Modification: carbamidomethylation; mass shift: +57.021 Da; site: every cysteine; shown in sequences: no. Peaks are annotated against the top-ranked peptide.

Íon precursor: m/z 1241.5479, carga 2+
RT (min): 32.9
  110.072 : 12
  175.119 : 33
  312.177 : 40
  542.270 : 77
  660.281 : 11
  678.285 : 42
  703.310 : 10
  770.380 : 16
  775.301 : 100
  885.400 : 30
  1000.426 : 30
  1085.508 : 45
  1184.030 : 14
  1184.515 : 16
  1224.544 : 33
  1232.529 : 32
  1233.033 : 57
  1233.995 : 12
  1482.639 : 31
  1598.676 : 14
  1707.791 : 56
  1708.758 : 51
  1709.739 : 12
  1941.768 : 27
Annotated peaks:
| m/z | ion |
|---|---|
| 175.12 | y1 +R |
| 312.18 | y2 +H |
| 542.27 | y4 +TE |
| 770.38 | y6 +LD |
| 885.40 | y7 +D |
| 1000.43 | y8 +D |
| 1707.79 | y15 |
| 1184.03 | y20²⁺ |
| 660.28 | b5 |
| 775.30 | b6 +N(deam) |
| 1482.64 | b13 |
| 1232.53 | prec-H2O²⁺ |
| 1233.03 | prec-NH3²⁺ |
| 110.07 | H immonium |
Suggested sequence: DCVERN(deam)GLHSVVDDDLDTEHR
P(correct): 90%
Chemical formula: C99H156N32O41S | Calculated mass: 2481.0826 Da | Precursor mass error: -0.6 ppm | Intensity explained: 67% | Protein: Extracellular serine/threonine protein kinase FAM20C (FAM20C, Q8IXL6) | Protein's organism: Homo sapiens | Residues the ladder does not order: C2-R5, G7-D13, L16-D17, T18-E19

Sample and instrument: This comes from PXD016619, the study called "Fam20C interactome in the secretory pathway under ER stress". The sample material stems from Homo sapiens. Sample conditions: strain: HepG2; material: cells; genotype: FLAG-tagged Fam20C overexpression; extract: anti-FLAG immunoprecipitation, in-gel digest. The protein sample was treated with trypsin for digestion. MS/MS on Q Exactive, fragmentation by HCD.